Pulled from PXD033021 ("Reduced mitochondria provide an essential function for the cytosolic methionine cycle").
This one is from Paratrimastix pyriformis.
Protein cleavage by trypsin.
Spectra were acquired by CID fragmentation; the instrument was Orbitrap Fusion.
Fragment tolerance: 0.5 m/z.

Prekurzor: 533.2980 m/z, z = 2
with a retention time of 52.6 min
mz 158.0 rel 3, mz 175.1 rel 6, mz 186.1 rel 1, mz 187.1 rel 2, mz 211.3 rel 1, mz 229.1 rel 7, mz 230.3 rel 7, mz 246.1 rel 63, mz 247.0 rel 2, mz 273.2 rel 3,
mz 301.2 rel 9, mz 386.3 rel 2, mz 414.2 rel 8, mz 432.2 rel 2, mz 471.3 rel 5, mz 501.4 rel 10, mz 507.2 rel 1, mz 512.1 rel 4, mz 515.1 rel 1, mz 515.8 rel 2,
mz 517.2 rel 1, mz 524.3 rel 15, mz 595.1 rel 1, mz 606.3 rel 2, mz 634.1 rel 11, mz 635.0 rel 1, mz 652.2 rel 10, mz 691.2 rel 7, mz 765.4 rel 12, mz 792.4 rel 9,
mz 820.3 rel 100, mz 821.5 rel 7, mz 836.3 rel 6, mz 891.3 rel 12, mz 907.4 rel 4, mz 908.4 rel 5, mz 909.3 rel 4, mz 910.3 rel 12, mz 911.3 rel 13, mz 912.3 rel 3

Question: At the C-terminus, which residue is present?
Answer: Arginine (R).

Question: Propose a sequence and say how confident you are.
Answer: {"(tmt)-ALGYGEAR": 0.99}

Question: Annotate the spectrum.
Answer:
m/z 175.1: y1
m/z 246.1: y2
m/z 652.2: y6
m/z 765.4: y7
m/z 301.2: b1
m/z 414.2: b2
m/z 471.3: b3
m/z 691.2: b5
m/z 820.3: b6
m/z 891.3: b7
m/z 158.0: y1-NH3
m/z 229.1: y2-NH3
m/z 273.2: a1
m/z 386.3: a2
m/z 792.4: a6
m/z 634.1: b4 or y6-H2O
m/z 524.3: parent-H2O++

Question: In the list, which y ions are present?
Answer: y1, y2, y6 and y7.

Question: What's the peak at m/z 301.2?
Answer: m/z 301.2 corresponds to b1, i.e. the first residue (A), charge 1+.

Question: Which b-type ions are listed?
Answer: b1, b2, b3, b5, b6 and b7.

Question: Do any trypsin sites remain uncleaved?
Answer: No.